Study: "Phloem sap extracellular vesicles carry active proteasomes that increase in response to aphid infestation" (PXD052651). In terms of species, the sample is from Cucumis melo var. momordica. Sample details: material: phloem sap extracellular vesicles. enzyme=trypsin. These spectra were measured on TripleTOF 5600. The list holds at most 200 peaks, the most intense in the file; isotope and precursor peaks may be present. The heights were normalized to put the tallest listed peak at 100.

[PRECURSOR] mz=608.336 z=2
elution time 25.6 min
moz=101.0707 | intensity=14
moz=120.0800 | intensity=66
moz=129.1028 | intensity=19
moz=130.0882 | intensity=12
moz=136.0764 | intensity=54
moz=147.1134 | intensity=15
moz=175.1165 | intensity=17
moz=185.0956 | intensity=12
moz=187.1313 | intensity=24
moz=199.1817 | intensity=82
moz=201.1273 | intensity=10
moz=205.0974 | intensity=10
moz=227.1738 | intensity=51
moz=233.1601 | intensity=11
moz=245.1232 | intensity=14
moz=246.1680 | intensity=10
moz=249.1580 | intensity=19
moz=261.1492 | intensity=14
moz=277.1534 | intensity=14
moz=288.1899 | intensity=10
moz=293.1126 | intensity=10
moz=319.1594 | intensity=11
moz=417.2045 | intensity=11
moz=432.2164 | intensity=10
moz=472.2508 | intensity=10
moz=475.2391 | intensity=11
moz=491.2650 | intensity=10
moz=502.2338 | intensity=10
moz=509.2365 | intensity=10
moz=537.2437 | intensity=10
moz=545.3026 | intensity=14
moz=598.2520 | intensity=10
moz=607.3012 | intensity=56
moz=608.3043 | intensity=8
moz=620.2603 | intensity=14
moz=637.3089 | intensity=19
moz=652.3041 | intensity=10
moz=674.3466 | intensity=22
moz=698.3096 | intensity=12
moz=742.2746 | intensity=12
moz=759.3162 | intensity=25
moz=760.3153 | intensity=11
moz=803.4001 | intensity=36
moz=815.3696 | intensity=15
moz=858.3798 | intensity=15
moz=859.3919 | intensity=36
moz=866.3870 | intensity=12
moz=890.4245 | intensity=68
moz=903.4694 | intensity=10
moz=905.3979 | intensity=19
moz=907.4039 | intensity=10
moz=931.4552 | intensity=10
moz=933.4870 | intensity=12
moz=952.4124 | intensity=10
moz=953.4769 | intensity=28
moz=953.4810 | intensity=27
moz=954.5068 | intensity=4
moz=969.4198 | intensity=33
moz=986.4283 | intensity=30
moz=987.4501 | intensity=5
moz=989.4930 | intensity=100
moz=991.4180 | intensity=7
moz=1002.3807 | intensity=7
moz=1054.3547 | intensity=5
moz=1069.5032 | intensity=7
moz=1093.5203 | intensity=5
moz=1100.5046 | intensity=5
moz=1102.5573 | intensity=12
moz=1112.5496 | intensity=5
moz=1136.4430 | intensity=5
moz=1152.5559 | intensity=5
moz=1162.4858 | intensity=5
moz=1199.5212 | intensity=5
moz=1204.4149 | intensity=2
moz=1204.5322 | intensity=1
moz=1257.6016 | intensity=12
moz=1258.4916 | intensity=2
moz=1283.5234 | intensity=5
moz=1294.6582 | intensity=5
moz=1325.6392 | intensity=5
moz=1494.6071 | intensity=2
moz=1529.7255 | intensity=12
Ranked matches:
1. LIVSEEGAEIR | 99%
Calculated mass: 1214.6507 Da | Matched intensity: 29% | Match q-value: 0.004 | Observed mass: 1214.657 Da
Peak annotations: 175.1165 y1+, 199.1817 a2+, 227.1738 b2+, 545.3026 y5+, 674.3466 y6+, 803.4001 y7+, 890.4245 y8+, 989.4930 y9+, 1102.5573 y10+